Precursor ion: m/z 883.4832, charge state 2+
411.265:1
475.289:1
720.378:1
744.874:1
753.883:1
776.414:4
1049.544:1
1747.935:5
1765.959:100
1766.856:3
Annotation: {"y4": 475.289, "y13++": 776.414, "b9": 1049.544, "b13++": 753.883, "b4-H2O": 411.265, "b13-H2O++": 744.874, "prec": 1765.959}
Best match: ITITFKDETLENTIK, very likely
Modified residues: none
Chemical formula: C79H132N18O27
Calculated monoisotopic mass: 1764.9509 Da
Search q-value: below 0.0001
Source protein: TonB-dependent receptor, plug (Fjoh_1438, A5FJZ8)
Observed mass: 1764.952 Da
Stretches of unproven order: I1-T2, I3-T9, L10-E11, N12-T13, I14-K15

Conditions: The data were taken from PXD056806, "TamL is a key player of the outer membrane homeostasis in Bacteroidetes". Sample origin: Flavobacterium johnsoniae. Conditions of this sample: medium: CYE medium. The digest was prepared with trypsin. MS/MS acquired on timsTOF Pro.